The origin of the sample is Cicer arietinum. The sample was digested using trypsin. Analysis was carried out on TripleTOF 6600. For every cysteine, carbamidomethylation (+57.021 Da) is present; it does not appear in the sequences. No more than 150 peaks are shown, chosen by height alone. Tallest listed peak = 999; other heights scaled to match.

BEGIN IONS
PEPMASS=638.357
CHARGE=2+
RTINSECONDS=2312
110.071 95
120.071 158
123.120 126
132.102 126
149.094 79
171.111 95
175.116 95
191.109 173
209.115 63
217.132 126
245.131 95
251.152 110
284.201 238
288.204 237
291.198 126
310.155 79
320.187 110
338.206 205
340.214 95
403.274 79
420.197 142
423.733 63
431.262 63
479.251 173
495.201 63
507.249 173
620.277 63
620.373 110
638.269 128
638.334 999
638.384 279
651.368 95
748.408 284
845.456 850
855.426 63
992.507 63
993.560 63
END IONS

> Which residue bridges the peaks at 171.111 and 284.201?
They sit 113.090 apart, and that matches leucine or isoleucine (L/I) (residue mass 113.084).

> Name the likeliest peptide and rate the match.
GLIFPPFTDIR
Reliability: 99%

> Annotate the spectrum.
m/z 175.12: y_1
m/z 288.20: y_2
m/z 748.41: y_6
m/z 845.46: y_7
m/z 992.51: y_8
m/z 171.11: b_2
m/z 284.20: b_3
m/z 431.26: b_4

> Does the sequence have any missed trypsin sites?
Zero.